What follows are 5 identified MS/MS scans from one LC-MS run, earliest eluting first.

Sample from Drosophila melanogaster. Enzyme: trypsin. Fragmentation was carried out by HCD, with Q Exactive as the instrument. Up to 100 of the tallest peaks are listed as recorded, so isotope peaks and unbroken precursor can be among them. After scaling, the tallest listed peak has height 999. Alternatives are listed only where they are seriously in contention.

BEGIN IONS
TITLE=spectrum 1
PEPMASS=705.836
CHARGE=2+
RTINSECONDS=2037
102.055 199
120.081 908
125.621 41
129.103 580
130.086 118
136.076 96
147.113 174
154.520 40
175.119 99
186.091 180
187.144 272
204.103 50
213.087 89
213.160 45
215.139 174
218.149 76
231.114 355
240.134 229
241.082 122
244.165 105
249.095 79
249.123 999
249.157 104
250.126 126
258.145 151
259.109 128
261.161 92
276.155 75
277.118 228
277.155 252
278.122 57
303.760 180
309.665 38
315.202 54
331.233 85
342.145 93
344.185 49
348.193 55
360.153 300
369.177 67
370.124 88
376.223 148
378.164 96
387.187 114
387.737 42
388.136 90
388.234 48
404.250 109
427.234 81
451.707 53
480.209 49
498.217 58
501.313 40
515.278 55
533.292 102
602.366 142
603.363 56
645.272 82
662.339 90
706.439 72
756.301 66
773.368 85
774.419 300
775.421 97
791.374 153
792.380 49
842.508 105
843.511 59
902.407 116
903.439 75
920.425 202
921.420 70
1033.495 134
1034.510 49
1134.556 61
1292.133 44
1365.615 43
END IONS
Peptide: EFTLEEEEKEK
Confidence: high
Peak assignments:
102.055 a1
120.081 immonium F
129.103 y1-H2O
130.086 y1-NH3
147.113 y1
187.144 int(TL-CO)
215.139 int(TL)
249.123 a2
250.126 a2 iso1
258.145 y2-H2O
259.109 b2-H2O
276.155 y2
277.118 b2
278.122 b2 iso1
360.153 b3-H2O
370.124 int(EEE-H2O)
378.164 b3
387.187 y6-H2O(2+)
388.136 int(EEE)
404.250 y3
451.707 y7-H2O(2+)
515.278 y4-H2O
533.292 y4
662.339 y5
773.368 y6-H2O
791.374 y6
792.380 y6 iso1
902.407 y7-H2O
920.425 y7
921.420 y7 iso1
1033.495 y8
1134.556 y9

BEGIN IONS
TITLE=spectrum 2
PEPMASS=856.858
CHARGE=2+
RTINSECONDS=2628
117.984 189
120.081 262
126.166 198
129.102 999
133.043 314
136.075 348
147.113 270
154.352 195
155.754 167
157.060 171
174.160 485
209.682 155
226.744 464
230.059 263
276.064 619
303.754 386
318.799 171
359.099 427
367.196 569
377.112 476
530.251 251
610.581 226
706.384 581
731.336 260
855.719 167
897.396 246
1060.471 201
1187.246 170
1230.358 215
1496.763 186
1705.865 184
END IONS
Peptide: C[+57.0215]DTEFDTINSYGYK
Confidence: fairly high
Peak assignments:
120.081 immonium F
129.102 y1-H2O
133.043 a1
136.075 immonium Y
147.113 y1
276.064 b2
359.099 b3-H2O
367.196 y3
377.112 b3
530.251 y4
731.336 y6

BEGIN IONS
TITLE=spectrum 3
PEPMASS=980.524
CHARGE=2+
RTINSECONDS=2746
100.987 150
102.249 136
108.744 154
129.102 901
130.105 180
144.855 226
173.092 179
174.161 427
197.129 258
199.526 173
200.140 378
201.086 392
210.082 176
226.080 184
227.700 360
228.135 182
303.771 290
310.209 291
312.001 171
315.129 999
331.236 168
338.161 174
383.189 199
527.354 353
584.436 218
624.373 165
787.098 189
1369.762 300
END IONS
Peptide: AENIYGASEALEGKPVLAK
Confidence: fairly high
Peak assignments:
129.102 y1-H2O
130.105 y1-H2O iso1
173.092 a2
200.140 y2-H2O
201.086 b2
315.129 b3
331.236 y3
527.354 y5
1369.762 y14

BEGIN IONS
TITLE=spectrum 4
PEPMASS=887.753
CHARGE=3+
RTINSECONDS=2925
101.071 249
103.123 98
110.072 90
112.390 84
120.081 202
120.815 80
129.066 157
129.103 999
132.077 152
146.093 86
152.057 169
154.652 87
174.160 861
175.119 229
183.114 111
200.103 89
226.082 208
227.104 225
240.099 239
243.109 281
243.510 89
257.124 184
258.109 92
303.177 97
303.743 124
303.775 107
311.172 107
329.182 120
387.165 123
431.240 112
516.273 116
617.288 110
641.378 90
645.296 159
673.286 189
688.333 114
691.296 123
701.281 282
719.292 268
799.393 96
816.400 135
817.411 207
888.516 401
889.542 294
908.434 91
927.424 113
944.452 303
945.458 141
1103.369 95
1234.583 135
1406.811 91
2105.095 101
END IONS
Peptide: NQAQQLM[+15.9949]EQFQQQVQQQEQQR
Confidence: fairly high
Peak assignments:
101.071 immonium Q
120.081 immonium F
175.119 y1
226.082 b2-NH3
243.109 b2
303.177 y2
431.240 y3
688.333 y5
816.400 y6
927.424 y7-NH3
944.452 y7
945.458 y7 iso1

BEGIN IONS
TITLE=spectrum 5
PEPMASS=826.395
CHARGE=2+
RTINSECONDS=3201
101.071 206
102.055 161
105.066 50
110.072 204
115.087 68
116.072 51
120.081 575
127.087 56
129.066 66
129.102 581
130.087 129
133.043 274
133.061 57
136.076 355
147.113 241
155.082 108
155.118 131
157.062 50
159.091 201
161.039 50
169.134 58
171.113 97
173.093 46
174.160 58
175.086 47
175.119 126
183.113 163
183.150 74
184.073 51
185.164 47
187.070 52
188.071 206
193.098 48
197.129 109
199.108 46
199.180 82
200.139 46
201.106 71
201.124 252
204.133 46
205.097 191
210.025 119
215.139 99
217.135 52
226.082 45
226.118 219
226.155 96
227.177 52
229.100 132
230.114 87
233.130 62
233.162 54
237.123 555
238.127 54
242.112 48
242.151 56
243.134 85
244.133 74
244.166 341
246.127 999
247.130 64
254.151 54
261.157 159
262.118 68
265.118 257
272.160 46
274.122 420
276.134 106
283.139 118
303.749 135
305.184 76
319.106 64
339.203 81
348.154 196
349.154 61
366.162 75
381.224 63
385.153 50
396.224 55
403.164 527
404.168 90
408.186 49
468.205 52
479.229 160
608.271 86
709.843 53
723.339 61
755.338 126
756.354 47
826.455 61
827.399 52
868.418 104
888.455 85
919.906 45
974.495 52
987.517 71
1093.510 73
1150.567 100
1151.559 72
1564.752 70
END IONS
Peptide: C[+57.0215]LEVGPQLFESMNK
Confidence: high
Peak assignments:
101.071 immonium Q
102.055 immonium E
120.081 immonium F
129.102 y1-H2O
130.087 y1-NH3
133.043 a1
147.113 y1
246.127 a2
247.130 a2 iso1
254.151 int(VGP)
261.157 y2
274.122 b2
283.139 int(GPQ)
339.203 int(PQL)
385.153 b3-H2O
396.224 int(GPQL)
403.164 b3
404.168 b3 iso1
479.229 y4
608.271 y5
755.338 y6
868.418 y7